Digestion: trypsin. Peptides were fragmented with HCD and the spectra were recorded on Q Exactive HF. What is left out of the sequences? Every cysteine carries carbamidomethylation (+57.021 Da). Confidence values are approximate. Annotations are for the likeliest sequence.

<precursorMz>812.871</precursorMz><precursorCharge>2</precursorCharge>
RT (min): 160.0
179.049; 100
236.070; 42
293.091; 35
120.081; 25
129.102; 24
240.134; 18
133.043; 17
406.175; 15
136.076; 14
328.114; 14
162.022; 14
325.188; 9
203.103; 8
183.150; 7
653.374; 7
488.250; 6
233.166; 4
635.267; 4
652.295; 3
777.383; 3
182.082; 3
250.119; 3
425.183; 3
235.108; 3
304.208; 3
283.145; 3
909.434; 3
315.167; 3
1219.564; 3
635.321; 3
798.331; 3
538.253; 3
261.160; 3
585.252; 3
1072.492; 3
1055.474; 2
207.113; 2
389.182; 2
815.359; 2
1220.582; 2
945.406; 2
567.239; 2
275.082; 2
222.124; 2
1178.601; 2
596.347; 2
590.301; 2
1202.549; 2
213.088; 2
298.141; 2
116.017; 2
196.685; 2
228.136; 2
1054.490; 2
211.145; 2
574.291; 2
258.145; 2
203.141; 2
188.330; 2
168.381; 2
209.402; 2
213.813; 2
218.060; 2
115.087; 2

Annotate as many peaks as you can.
179.049 [y1 +C], 236.070 [y2 +G], 293.091 [y3 +G], 406.175 [y4 +L], 258.145 [b2 +EK], 585.252 [b5 +PDD], 909.434 [b8 +PLN], 1072.492 [b9 +Y], 1219.564 [b10 +F], 218.060 [y2-H2O], 275.082 [y3-H2O], 240.134 [b2-H2O], 567.239 [b5-H2O], 777.383 [b7-H2O], 1054.490 [b9-H2O], 1055.474 [b9-NH3], 183.150 [int PL-CO], 211.145 [int PL], 213.088 [int PD], 228.136 [int LN], 233.166 [int FL-CO], 261.160 [int FL], 325.188 [int PLN], 328.114 [int PDD], 425.183 [int NYF], 488.250 [int PLNY], 538.253 [int PDDPL], 635.321 [int PLNYF], 652.295 [int PDDPLN], 120.081 [immonium F], 133.043 [immonium C(cam)], 136.076 [immonium Y]

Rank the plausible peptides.
EKPDDPLNYFLGGC
Chance of being right: 0.99

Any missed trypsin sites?
No, none.

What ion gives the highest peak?
The peak at m/z 179.049 is assigned to y1, which represents the last residue (C), charge 1+.

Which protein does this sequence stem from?
NADH dehydrogenase [ubiquinone] 1 alpha subcomplex subunit 11 (NDUFA11, Q86Y39), residues 82 to 95.

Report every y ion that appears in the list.
y1, y2, y3 and y4.